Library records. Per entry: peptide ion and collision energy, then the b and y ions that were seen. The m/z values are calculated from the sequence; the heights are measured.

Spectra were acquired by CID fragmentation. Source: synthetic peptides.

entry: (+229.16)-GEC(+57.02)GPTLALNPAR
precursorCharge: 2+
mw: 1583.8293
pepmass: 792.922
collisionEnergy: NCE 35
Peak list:
mz[287.19]=12 (b1)
mz[343.21]=28 (y3)
mz[416.23]=49 (b2)
mz[457.25]=15 (y4)
mz[476.78]=1 (y9++)
mz[570.34]=15 (y5)
mz[576.26]=36 (b3)
mz[633.29]=40 (b4)
mz[641.37]=41 (y6)
mz[649.83]=2 (y12++)
mz[730.34]=5 (b5)
mz[754.46]=18 (y7)
mz[831.39]=35 (b6)
mz[855.50]=5 (y8)
mz[944.47]=49 (b7)
mz[952.56]=50 (y9)
mz[1009.58]=66 (y10)
mz[1015.51]=79 (b8)
mz[1128.59]=62 (b9)
mz[1169.61]=76 (y11)
mz[1242.64]=100 (b10)
mz[1298.65]=13 (y12)
mz[1339.69]=5 (b11)
mz[1410.72]=29 (b12)
END

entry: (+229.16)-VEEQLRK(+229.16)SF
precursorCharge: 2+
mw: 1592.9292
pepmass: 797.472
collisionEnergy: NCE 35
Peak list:
mz[329.24]=21 (b1)
mz[458.28]=33 (b2)
mz[492.79]=6 (b6++)
mz[504.31]=27 (y6++)
mz[568.83]=30 (y7++)
mz[587.32]=45 (b3)
mz[610.38]=24 (y3)
mz[633.36]=15 (y8++)
mz[671.42]=73 (b7++)
mz[715.38]=100 (b4)
mz[766.48]=36 (y4)
mz[828.47]=12 (b5)
mz[879.56]=36 (y5)
mz[984.57]=15 (b6)
mz[1007.62]=27 (y6)
mz[1136.66]=21 (y7)
mz[1265.71]=21 (y8)
END

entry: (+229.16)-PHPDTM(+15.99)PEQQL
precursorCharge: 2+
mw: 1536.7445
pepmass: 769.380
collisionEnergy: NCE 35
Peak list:
mz[260.16]=2 (y2)
mz[388.22]=2 (y3)
mz[462.73]=5 (b6++)
mz[464.28]=24 (b2)
mz[511.25]=1 (b7++)
mz[561.33]=3 (b3)
mz[575.77]=10 (b8++)
mz[606.27]=2 (y10++)
mz[614.31]=35 (y5)
mz[639.80]=39 (b9++)
mz[676.36]=13 (b4)
mz[703.83]=100 (b10++)
mz[761.35]=3 (y6)
mz[777.41]=4 (b5)
mz[862.40]=4 (y7)
mz[924.44]=56 (b6)
mz[1074.48]=19 (y9)
mz[1150.54]=14 (b8)
mz[1278.60]=10 (b9)
END